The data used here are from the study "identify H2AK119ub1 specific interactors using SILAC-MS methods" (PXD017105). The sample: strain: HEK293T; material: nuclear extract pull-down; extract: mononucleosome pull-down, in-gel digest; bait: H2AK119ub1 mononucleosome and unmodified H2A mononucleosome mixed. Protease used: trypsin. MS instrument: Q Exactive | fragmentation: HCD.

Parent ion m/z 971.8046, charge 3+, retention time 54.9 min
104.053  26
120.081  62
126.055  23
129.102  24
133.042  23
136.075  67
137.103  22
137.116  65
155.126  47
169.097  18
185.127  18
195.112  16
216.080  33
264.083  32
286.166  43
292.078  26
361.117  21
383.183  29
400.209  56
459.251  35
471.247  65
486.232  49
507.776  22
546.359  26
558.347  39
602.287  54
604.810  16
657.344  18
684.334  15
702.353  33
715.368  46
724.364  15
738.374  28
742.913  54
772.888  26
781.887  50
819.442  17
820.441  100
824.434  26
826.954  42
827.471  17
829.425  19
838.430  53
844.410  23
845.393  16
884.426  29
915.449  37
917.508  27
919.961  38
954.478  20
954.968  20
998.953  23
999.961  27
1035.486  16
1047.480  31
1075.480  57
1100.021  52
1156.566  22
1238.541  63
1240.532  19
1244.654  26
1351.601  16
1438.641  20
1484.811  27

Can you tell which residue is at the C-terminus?
That is lysine (K).

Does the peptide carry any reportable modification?
Yes, the peptide has a heavy SILAC label on R4, a heavy SILAC label on K7, carbamidomethylation on C17 and a heavy SILAC label on K25.

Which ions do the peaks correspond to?
y1+ +K[+8.0142] at 155.126; y2+ +M at 286.166; y3+ +N at 400.209; y4+ +A at 471.247; y5+ +M at 602.287; y6+ +L at 715.368; y7+ +E at 844.410; y8+ +A at 915.449; y9+ +C[+57.0215] at 1075.480; y10+ +Y at 1238.541; y17++ at 998.953; y18++ +P at 1047.480; b4+ at 486.232; b6+ +PT at 684.334; b7+ +K[+8.0142] at 820.441; b8++ +P at 459.251; b9++ +P at 507.776; b13++ at 738.374; b14++ +S at 781.887; b15++ +L at 838.430; b16++ +Y at 919.961; b18++ +C[+57.0215]A at 1035.486; b19++ +E at 1100.021; b20++ +L at 1156.566; y1-H2O+ at 137.116; y3-NH3+ at 383.183; b11-NH3++ at 604.810; b14-H2O++ at 772.888; b15-H2O++ at 829.425; int. PP at 195.112; int. C[+57.0215]AE at 361.117; immonium M at 104.053; immonium F at 120.081; immonium C(cam) at 133.042; immonium Y at 136.075

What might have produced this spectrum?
{"FDGR[+10.0083]PTK[+8.0142]PPPNSYSLYC[+57.0215]AELMANMK[+8.0142]": "99%"}